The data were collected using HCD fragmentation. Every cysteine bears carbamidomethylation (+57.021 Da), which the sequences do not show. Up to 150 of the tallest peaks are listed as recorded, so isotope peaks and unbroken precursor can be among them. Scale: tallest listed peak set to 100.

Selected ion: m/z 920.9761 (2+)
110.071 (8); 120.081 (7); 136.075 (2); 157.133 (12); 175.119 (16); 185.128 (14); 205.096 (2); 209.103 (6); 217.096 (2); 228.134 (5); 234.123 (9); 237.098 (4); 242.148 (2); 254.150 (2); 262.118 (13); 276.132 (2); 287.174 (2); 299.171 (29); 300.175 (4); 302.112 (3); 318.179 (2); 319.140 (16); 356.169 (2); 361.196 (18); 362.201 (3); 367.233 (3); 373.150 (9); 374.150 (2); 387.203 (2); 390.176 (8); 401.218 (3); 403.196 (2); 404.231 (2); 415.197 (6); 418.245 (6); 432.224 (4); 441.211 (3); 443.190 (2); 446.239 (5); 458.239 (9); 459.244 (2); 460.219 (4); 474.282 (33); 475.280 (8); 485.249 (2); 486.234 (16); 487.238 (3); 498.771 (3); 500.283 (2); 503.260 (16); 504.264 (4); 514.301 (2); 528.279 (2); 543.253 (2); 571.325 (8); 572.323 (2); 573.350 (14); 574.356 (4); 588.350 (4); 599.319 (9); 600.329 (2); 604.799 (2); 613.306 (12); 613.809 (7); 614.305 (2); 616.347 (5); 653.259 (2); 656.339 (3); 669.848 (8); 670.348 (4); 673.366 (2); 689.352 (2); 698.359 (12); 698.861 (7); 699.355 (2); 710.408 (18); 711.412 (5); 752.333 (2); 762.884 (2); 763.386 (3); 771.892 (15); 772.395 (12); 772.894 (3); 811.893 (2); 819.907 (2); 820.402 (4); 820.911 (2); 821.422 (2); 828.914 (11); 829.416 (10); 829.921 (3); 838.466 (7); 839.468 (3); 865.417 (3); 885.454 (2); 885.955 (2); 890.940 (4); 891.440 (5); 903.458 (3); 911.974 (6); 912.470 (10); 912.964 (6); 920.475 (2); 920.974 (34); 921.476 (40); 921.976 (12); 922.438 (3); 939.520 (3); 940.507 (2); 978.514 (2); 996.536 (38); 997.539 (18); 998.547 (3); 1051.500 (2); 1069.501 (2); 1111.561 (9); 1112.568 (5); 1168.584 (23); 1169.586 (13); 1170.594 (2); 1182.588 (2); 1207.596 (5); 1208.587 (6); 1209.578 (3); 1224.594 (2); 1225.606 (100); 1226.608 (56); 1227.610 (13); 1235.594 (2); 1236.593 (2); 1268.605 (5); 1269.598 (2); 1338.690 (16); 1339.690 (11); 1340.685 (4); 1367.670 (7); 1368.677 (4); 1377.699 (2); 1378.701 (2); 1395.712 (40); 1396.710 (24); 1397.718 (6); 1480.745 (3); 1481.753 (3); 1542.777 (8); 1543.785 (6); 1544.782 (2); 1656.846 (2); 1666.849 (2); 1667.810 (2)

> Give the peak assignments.
175.119 is y_1 +R, 361.196 is y_2 +W, 474.282 is y_3 +L, 573.350 is y_4 +V, 710.408 is y_5 +H, 838.466 is y_6 +Q, 939.520 is y_7 +T, 996.536 is y_8 +G, 498.771 is y_8^2, 1111.561 is y_9 +D, 1168.584 is y_10 +G, 1225.606 is y_11 +G, 613.306 is y_11^2, 1338.690 is y_12 +I, 669.848 is y_12^2, 1395.712 is y_13 +G, 698.359 is y_13^2, 1542.777 is y_14 +F, 771.892 is y_14^2, 828.914 is y_15^2 +N, 885.454 is y_16^2 +L, 185.128 is b_2 +AL, 299.171 is b_3 +N, 446.239 is b_4 +F, 503.260 is b_5 +G, 616.347 is b_6 +I, 673.366 is b_7 +G, 1268.605 is b_13, 1367.670 is b_14 +V, 1480.745 is b_15 +L, 1207.596 is y_11-18, 1208.587 is y_11-17, 1377.699 is y_13-18, 689.352 is y_13-18^2, 762.884 is y_14-18^2, 763.386 is y_14-17^2, 819.907 is y_15-18^2, 820.402 is y_15-17^2, 485.249 is b_5-18, 486.234 is b_5-17, 599.319 is b_6-17, 656.339 is b_7-17, 157.133 is a_2, 418.245 is a_4, 588.350 is a_6, 911.974 is parent-18^2, 912.470 is parent-17^2, 920.974 is parent^2, 205.096 is int. FG, 228.134 is int. LN, 234.123 is int. NF-28, 262.118 is int. NF, 318.179 is int. FGI, 319.140 is int. NFG, 432.224 is int. LNFG, 110.071 is immonium H, 120.081 is immonium F, 300.175 is b_3 M+1, 362.201 is y_2 M+1, 487.238 is b_5-17 M+1, 504.264 is b_5 M+1, 574.356 is y_4 M+1, 613.809 is y_11^2 M+1, 614.305 is y_11^2 M+2, 670.348 is y_12^2 M+1, 698.861 is y_13^2 M+1, 711.412 is y_5 M+1, 772.395 is y_14^2 M+1, 772.894 is y_14^2 M+2, 820.911 is y_15-17^2 M+1, 829.416 is y_15^2 M+1, 829.921 is y_15^2 M+2, 839.468 is y_6 M+1, 885.955 is y_16^2 M+1, 912.964 is parent-17^2 M+1, 921.476 is parent^2 M+1, 921.976 is parent^2 M+2, 997.539 is y_8 M+1, 998.547 is y_8 M+2, 1112.568 is y_9 M+1, 1169.586 is y_10 M+1, 1170.594 is y_10 M+2, 1226.608 is y_11 M+1, 1227.610 is y_11 M+2, 1269.598 is b_13 M+1, 1339.690 is y_12 M+1, 1340.685 is y_12 M+2, 1368.677 is b_14 M+1, 1378.701 is y_13-18 M+1, 1396.710 is y_13 M+1, 1397.718 is y_13 M+2, 1481.753 is b_15 M+1, 1543.785 is y_14 M+1, 1544.782 is y_14 M+2

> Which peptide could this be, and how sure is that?
ALNFGIGGDGTQHVLWR
Conf.: almost certain

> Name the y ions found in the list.
y1, y2, y3, y4, y5, y6, y7, y8, y9, y10, y11, y12, y13, y14, y15 and y16.

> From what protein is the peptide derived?
Platelet-activating factor acetylhydrolase IB subunit alpha1 (PAFAH1B3, Q15102), residues 67 to 83.

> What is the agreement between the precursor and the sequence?
The error is -0.2 ppm relative to the theoretical m/z of 920.9763.